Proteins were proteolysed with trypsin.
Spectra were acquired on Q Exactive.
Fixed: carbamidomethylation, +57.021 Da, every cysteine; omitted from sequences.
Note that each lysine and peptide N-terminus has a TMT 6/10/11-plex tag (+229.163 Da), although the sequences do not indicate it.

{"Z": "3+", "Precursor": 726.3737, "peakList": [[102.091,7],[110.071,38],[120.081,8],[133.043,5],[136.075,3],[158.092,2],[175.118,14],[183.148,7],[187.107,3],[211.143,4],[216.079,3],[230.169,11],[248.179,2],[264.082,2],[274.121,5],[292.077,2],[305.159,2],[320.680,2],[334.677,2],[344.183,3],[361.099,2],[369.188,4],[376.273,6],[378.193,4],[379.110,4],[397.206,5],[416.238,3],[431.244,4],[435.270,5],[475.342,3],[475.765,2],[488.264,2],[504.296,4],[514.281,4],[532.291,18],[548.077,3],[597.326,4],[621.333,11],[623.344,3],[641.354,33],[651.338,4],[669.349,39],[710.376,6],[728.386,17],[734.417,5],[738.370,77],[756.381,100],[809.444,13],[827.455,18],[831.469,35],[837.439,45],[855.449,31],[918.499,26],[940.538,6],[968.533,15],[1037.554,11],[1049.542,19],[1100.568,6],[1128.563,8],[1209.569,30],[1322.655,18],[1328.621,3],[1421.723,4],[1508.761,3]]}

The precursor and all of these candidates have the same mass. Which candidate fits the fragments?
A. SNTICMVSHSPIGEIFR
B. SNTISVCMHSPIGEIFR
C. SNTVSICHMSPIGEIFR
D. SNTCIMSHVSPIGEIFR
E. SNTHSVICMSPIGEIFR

Option E, SNTHSVICMSPIGEIFR.

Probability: 99%
Ion assignments: [(175.12, "y1"), (435.27, "y3"), (621.33, "y5"), (734.42, "y6"), (831.47, "y7"), (416.24, "y7^2"), (918.50, "y8"), (1049.54, "y9"), (1209.57, "y10"), (1322.66, "y11"), (1421.72, "y12"), (1508.76, "y13"), (431.24, "b2"), (532.29, "b3"), (669.35, "b4"), (756.38, "b5"), (855.45, "b6"), (968.53, "b7"), (1128.56, "b8"), (158.09, "y1-NH3"), (305.16, "y2-NH3"), (514.28, "b3-H2O"), (651.34, "b4-H2O"), (738.37, "b5-H2O"), (837.44, "b6-H2O"), (475.77, "b7-H2O^2"), (1328.62, "b10-H2O"), (504.30, "a3"), (641.35, "a4"), (728.39, "a5"), (827.46, "a6"), (940.54, "a7"), (1100.57, "a8"), (183.15, "int PI-CO"), (187.11, "int SV"), (211.14, "int PI"), (264.08, "int CM-CO"), (274.12, "int IC"), (292.08, "int CM"), (361.10, "int CMS-H2O"), (379.11, "int CMS"), (397.21, "int PIGE"), (110.07, "imm. H"), (120.08, "imm. F"), (133.04, "imm. C(cam)"), (230.17, "intact tag")]